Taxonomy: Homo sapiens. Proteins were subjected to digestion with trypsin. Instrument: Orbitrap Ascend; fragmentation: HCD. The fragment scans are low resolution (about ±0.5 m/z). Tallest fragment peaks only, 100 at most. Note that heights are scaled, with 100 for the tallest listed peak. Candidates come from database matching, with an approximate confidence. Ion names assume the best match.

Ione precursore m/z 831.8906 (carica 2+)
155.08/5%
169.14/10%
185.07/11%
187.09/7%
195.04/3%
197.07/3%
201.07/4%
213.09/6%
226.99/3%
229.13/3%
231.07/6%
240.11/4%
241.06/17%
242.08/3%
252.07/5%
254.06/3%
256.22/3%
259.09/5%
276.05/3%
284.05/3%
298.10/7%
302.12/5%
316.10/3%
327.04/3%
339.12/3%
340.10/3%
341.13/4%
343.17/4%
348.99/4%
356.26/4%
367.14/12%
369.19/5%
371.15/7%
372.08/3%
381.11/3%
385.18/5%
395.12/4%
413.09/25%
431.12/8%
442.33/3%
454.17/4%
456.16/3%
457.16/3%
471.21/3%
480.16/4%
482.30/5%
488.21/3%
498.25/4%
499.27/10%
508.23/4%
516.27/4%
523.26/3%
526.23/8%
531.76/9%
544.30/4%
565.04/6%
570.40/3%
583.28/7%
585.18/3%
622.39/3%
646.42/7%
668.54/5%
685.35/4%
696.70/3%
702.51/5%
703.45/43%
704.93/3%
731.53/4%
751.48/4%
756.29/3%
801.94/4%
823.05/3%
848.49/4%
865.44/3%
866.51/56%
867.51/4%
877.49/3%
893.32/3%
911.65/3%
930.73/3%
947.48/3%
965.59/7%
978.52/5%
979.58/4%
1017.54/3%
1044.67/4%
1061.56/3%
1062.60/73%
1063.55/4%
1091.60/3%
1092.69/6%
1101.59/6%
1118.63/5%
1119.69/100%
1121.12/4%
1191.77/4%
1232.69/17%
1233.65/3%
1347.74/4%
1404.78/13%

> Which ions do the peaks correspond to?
{"y1": 185.07, "y3": 499.27, "y4": 646.42, "y5": 703.45, "y6": 866.51, "y7": 965.59, "y8": 1062.60, "y8++": 531.76, "y9": 1119.69, "y10": 1232.69, "y11": 1347.74, "y12": 1404.78, "b2": 259.09, "b3": 316.10, "b4": 431.12, "b5": 544.30, "b10": 1017.54, "y3-NH3": 482.30, "y6-H2O": 848.49, "b2-H2O": 241.06, "b3-H2O": 298.10, "b4-H2O": 413.09, "b5-H2O": 526.23, "b6-H2O": 583.28, "a2": 231.07, "a5": 516.27, "y6 M+1": 867.51, "y8 M+1": 1063.55, "y10 M+1": 1233.65}

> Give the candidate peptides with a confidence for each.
{"EEGDLGPVYGFQWR(+10)": "firm"}

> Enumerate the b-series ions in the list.
b2, b3, b4, b5 and b10.

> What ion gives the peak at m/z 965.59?
The signal at m/z 965.59 corresponds to y7, namely the last 7 residues (VYGFQWR), charge 1+.

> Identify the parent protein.
Thymidylate synthase (TYMS, P04818), residues 127 to 140.

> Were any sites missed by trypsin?
No site was missed.